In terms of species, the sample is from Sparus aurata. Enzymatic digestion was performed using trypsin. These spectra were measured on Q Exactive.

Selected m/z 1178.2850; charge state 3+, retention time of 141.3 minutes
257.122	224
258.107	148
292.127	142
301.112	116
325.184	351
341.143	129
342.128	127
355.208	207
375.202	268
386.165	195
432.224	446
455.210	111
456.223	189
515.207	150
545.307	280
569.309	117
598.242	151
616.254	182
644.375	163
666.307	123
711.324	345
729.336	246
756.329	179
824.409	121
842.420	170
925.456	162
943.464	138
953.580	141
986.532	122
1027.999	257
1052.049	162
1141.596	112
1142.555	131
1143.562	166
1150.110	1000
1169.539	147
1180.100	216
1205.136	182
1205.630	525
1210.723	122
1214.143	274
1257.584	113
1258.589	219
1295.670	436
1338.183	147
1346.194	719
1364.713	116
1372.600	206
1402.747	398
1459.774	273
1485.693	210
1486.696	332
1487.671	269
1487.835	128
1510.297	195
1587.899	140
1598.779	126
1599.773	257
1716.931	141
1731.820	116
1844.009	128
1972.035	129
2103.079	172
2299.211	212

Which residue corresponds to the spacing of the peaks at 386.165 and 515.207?
With a residue mass of 129.043, glutamate (E) matches the gap of 129.042.

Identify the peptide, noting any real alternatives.
AGQEETLLTYQPVMQQEVNYTRPVIVLGPMK
Certainty: 90%
Competing matches: none

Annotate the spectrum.
375.202 y3 +PMK
432.224 y4 +G
545.307 y5 +L
644.375 y6 +V
953.580 y9 +PVI
1210.723 y11 +TR
1487.835 y13 +NY
1844.009 y16 +QEV
1972.035 y17 +Q
986.532 y17++
2103.079 y18 +M
1052.049 y18++
2299.211 y20 +PV
1150.110 y20++
1214.143 y21++ +Q
1295.670 y22++ +Y
1346.194 y23++ +T
1402.747 y24++ +L
257.122 b3 +AGQ
386.165 b4 +E
515.207 b5 +E
616.254 b6 +T
729.336 b7 +L
842.420 b8 +L
943.464 b9 +T
1141.596 y20-NH3++
1205.136 y21-H2O++
1205.630 y21-NH3++
598.242 b6-H2O
711.324 b7-H2O
824.409 b8-H2O
925.456 b9-H2O
258.107 int. QE
292.127 int. YQ
325.184 int. QPV
456.223 int. QPVM
Likely co-fragmented peptide: DGQPLNMILDDGGDLTNMVHAK, charge 2, m/z 1177.56; its peaks: b3 301.112, y3 355.208, b7 756.329, y11 1142.555, y12 1257.584, y13 1372.600, y14 1485.693, y15 1598.779